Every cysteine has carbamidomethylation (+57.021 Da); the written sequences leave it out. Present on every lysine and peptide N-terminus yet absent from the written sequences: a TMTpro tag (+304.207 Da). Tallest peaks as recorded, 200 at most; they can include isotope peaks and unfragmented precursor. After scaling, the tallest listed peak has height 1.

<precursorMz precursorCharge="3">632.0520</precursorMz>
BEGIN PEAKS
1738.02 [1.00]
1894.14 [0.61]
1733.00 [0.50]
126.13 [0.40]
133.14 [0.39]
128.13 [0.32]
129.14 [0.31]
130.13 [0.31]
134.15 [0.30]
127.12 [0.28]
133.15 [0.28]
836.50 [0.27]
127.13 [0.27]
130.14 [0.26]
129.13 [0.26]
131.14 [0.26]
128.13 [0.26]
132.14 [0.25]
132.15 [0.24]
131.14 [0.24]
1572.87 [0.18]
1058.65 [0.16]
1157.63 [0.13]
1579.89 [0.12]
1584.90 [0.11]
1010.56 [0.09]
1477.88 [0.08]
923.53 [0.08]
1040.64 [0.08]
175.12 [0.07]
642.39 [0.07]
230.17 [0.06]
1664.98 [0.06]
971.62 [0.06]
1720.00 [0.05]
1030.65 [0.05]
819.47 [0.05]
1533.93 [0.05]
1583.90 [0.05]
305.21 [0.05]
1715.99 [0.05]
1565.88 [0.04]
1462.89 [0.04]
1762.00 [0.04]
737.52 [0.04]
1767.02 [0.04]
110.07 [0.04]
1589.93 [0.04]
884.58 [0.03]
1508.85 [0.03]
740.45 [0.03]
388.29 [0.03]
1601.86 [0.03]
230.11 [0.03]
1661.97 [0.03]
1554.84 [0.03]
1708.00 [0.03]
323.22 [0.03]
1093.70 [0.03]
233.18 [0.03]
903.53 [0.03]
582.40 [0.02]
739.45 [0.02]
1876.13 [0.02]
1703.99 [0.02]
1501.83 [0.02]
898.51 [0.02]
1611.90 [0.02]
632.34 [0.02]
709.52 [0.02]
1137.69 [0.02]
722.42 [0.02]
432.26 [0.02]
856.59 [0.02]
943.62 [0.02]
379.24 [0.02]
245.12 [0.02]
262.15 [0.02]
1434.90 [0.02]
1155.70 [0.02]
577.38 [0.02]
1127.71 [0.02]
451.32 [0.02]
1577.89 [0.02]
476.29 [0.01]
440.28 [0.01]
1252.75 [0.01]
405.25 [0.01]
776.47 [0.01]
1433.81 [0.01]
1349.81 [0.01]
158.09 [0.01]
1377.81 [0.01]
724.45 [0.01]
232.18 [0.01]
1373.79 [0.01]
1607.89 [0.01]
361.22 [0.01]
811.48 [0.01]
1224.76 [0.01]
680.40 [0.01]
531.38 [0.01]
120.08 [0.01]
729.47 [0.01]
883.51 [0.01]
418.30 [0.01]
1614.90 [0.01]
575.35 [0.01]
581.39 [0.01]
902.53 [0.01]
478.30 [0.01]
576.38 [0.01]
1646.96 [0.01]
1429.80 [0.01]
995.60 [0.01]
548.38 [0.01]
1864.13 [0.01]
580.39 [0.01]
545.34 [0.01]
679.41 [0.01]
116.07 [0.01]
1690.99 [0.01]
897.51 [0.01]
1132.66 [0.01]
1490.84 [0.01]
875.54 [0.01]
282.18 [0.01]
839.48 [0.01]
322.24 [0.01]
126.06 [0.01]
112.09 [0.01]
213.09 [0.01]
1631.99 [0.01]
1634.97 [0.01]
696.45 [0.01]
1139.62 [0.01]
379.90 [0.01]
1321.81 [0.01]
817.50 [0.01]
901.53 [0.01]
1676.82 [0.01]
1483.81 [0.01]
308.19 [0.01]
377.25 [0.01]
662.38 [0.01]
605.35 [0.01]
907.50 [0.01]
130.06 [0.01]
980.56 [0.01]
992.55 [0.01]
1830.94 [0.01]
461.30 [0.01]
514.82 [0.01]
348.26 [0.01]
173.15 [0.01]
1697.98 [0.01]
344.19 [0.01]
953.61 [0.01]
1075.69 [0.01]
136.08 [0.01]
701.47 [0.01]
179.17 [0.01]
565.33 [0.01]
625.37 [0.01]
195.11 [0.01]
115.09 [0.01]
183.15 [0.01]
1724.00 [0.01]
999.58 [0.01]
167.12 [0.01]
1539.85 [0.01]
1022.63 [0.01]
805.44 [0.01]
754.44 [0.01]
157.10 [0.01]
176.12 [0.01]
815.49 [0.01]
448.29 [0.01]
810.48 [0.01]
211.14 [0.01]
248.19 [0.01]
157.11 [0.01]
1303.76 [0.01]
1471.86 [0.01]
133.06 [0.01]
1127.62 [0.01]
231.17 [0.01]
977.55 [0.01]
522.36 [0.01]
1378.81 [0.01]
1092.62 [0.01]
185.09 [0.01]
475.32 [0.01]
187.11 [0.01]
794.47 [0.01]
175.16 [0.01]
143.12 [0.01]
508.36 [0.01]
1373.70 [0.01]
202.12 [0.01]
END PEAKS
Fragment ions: y1 +R (175.12) | y2 +S (262.15) | y3 +V (361.22) | y4 +A (432.26) | y5 +L (545.34) | y6 +P (642.39) | y7 +P (739.45) | y8 +P (836.50) | y9 +S (923.53) | y10 +S (1010.56) | y11 +F (1157.63) | b1 +K (737.52) | b2 +F (884.58) | b3 +S (971.62) | b4 +S (1058.65) | b5 +P (1155.70) | b6 +P (1252.75) | b7 +P (1349.81) | b8 +L (1462.89) | b9 +A (1533.93) | y1-H2O (157.11) | y1-NH3 (158.09) | y2-NH3 (245.12) | y3-NH3 (344.19) | y6-NH3 (625.37) | y7-NH3 (722.42) | y8-NH3 (819.47) | y10-H2O (992.55) | y11-H2O (1139.62) | b3-H2O (953.61) | b4-H2O (1040.64) | b5-H2O (1137.69) | a1 (709.52) | a2 (856.59) | a3 (943.62) | a4 (1030.65) | a5 (1127.71) | a6 (1224.76) | a7 (1321.81) | a8 (1434.90) | p (1894.14) | int(PLA) (282.18) | int(PPLA) (379.24) | int(PPPL) (405.25) | int(PPPLA) (476.29) | int(PPLAV) (478.30) | int(PPLAVS) (565.33) | int(PPPLAV) (575.35) | R-NH3 immonium (112.09) | F immonium (120.08) | whole tag (305.21) | tag reporter (126.13) | tag reporter (127.12) | tag reporter (127.13) | tag reporter (128.13) | tag reporter (128.13) | tag reporter (129.13) | tag reporter (129.14) | tag reporter (130.13) | tag reporter (130.14) | tag reporter (131.14) | tag reporter (131.14) | tag reporter (132.14) | tag reporter (132.15) | tag reporter (133.14) | tag reporter (133.15) | tag reporter (134.15) | y1 M+1 (176.12)
Plausible peptides: {"KFSSPPPLAVSR": "firm"}
Chemical formula: C75[13C]14H146N18[15N]4O22; Calculated monoisotopic mass: 1893.1333 Da; Backbone bonds with an ion: 11 of 11; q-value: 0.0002; Order not shown by the fragments: none

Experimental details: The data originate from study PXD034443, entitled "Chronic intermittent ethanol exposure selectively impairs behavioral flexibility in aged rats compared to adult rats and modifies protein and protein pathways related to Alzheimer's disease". Origin (species): Rattus norvegicus. Digestion: trypsin. The peptides were measured on Q Exactive HF.